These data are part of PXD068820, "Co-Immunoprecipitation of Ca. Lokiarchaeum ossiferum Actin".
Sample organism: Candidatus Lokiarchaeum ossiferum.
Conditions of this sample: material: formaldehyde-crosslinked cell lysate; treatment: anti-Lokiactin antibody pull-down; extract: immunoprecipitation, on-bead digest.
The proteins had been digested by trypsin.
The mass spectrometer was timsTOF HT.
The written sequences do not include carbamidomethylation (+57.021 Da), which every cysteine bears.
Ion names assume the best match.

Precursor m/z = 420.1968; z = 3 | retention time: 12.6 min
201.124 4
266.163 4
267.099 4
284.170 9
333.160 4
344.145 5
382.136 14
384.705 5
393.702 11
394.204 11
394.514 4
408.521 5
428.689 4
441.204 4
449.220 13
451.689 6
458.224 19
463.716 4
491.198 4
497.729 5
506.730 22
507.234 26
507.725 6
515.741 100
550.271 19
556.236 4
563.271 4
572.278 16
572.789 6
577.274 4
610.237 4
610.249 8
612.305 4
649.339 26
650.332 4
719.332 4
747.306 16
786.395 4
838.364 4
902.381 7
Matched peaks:
y2 +HK	284.170
y4 +EH	550.271
y5 +V	649.339
y6 +H	786.395
y6++	393.702
y7++ +E	458.224
y8++ +D	515.741
y9++ +L	572.278
b3 +DLD	344.145
b5 +EH	610.249
b7 +VE	838.364
y6-H2O++	384.705
y7-H2O++	449.220
y8-H2O++	506.730
y8-NH3++	507.234
y9-H2O++	563.271
a2	201.124
internal DEH	382.136
Peptide call: DLDEHVEHHK
Est. probability: 0.99
Molecular formula: C53H79N17O19
Error: -4.2 ppm
Cleavages seen: 8 of 9
Source protein: Transcription regulator TrmB N-terminal domain-containing protein (NEF87_001274, A0ABY6HQY6)
Organism: Candidatus Lokiarchaeum
Order taken from the database: H9-K10